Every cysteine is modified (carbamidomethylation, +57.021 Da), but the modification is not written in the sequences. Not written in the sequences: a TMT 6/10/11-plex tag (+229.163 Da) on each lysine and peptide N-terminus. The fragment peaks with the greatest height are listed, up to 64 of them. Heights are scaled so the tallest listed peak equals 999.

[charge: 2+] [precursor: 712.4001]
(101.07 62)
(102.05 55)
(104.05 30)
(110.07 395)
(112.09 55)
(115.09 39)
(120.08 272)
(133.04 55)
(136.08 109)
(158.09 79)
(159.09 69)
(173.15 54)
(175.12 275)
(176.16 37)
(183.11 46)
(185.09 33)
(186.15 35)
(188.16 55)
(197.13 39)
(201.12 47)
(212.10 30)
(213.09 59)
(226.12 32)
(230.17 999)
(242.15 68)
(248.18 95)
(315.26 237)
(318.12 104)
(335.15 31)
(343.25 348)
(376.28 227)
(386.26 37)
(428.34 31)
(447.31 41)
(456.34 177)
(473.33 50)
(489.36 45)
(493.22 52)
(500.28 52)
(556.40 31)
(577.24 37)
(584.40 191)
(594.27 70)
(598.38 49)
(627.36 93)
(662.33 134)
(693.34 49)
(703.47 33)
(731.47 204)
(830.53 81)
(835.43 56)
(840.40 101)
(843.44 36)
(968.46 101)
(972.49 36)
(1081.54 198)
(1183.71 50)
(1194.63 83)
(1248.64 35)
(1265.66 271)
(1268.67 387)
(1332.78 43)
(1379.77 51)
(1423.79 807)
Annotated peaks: immonium Q at 101.07 | immonium R-NH3 at 112.09 | immonium F at 120.08 | immonium C(cam) at 133.04 | y1-NH3 at 158.09 | y1 at 175.12 | tag ion at 230.17 | a1 at 315.26 | y2-NH3 at 318.12 | y2 at 335.15 | b1 at 343.25 | a2 at 428.34 | b2 at 456.34 | y4 at 493.22 | a3 at 556.40 | y5-NH3 at 577.24 | b3 at 584.40 | y5 at 594.27 | y6 at 693.34 | a4 at 703.47 | b4 at 731.47 | b5 at 830.53 | y7 at 840.40 | y8 at 968.46 | y9 at 1081.54 | p at 1423.79
Sequence: LLQFVTGTCR [near certain, 99%]
Modifications: only the fixed ones | Formula: C60[13C]4H107N16[15N]O17S | Error: +0.0 ppm | Cleavages seen: 8 of 9 | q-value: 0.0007 | Order taken from the database: G7-T8

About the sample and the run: The sample is from Homo sapiens. The sample: material: esophageal biopsy; multiplexed: Barrett's esophagus, paired adjacent normal and non-Barrett's control biopsies. Proteins were cut into peptides with trypsin. Acquisition instrument: Q Exactive HF-X. Where isotope peaks gave a fragment's charge, it was converted to its singly charged m/z.